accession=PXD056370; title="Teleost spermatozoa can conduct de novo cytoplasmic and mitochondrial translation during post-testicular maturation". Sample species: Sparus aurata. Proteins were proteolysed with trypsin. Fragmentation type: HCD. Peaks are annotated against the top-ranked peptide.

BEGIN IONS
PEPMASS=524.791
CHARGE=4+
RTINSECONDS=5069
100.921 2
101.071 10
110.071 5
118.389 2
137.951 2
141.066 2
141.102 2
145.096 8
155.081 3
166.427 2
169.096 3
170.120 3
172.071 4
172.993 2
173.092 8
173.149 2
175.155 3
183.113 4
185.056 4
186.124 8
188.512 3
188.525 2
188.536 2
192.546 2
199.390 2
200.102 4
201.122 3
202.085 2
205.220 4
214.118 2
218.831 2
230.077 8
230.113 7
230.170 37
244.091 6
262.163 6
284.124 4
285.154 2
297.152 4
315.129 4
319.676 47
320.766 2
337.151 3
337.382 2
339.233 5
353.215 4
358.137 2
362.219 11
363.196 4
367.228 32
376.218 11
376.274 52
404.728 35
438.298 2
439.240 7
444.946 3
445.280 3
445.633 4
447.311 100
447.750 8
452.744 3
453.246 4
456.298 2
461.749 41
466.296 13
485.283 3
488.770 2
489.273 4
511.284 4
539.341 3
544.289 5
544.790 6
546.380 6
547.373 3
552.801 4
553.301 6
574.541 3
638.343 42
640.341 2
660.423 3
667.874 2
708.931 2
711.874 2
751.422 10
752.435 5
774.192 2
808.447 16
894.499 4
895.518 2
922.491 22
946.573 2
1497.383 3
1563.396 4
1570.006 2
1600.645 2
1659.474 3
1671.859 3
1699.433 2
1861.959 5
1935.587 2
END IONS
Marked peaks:
447.311 y2
376.274 y1
319.676 b4^2
638.343 b4
461.749 b7^2
230.170 whole tag
404.728 b6^2
367.228 b1
922.491 b7
808.447 b6
466.296 b2
376.218 b5^2
751.422 b5
145.096 internal TA-CO
186.124 internal NV-CO
230.077 internal DN
173.092 internal TA
230.113 internal TAG
546.380 y3
262.163 b3^2
244.091 internal GAD
752.435 b5 13C
339.233 a1
110.071 imm(H)
511.284 b8^2
552.801 b9-H2O^2
315.129 internal AGAD
183.113 internal VT-H2O
200.102 internal AGA
172.071 internal GN
894.499 a7
660.423 y4
155.081 internal TA-H2O
201.122 internal VT
452.744 b7-H2O^2
285.154 internal LGN
214.118 internal NV
438.298 a2
358.137 internal GADN
202.085 internal DN-CO
Sequence: (+229.16)-HVGDLGNVTAGADNVAK(+229.16)
Chance of being right: 0.99
Other contenders: nothing close
Monoisotopic mass: 2095.1428 Da
Bond coverage: 12 of 16
Neutral mass: 2095.135 Da